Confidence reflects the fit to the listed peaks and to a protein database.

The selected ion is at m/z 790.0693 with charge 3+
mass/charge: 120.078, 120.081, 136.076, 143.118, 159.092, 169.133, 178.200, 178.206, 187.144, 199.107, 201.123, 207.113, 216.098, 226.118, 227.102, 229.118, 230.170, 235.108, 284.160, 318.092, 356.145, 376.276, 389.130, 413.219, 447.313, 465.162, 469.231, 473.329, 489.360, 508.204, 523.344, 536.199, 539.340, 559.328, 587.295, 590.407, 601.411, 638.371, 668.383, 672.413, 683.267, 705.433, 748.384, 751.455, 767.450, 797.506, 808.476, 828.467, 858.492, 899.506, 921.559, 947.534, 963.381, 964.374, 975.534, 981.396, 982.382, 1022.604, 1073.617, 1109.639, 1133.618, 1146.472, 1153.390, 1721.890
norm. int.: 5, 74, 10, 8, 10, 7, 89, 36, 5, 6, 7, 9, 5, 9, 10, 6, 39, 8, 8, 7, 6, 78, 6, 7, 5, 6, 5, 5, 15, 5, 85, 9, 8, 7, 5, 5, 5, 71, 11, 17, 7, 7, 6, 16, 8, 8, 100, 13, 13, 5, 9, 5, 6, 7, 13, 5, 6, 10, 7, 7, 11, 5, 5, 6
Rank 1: FSDDAFNTTFISTIGIDFK[TMT6plex] - 0.99
Mods: a TMT 6/10/11-plex tag on K19
Calculated mass: 2367.1837 Da
Precursor mass error: +1.0 ppm
Explained intensity: 58%
Bonds covered: 13 of 18
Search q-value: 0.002
Measured neutral mass: 2367.186 Da
Annotated peaks: 120.081 = imm(F) | 201.123 = internal-IS | 207.113 = a2 | 216.098 = internal-NT | 229.118 = internal-ID | 230.170 = cleaved tag | 235.108 = b2 | 318.092 = internal-SDD | 376.276 = y1 | 389.130 = internal-SDDA | 465.162 = b4 | 508.204 = a5 | 523.344 = y2 | 536.199 = b5 | 638.371 = y3 | 683.267 = b6 | 751.455 = y4 | 808.476 = y5 | 921.559 = y6 | 981.396 = b9-H2O | 982.382 = b9-NH3 | 1022.604 = y7 | 1109.639 = y8 | 1146.472 = b10

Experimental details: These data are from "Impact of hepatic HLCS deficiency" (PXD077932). Sampled organism(s): Mus musculus. Sample conditions: run type: fraction series; material: liver; genotype: Hlcs floxed; time: 24 h fasted; tmt mix: eGFP-injected control and iCre-injected Hlcs liver knockout; fraction: 7. Protein cleavage by trypsin. Acquired on Orbitrap Fusion Lumos with HCD.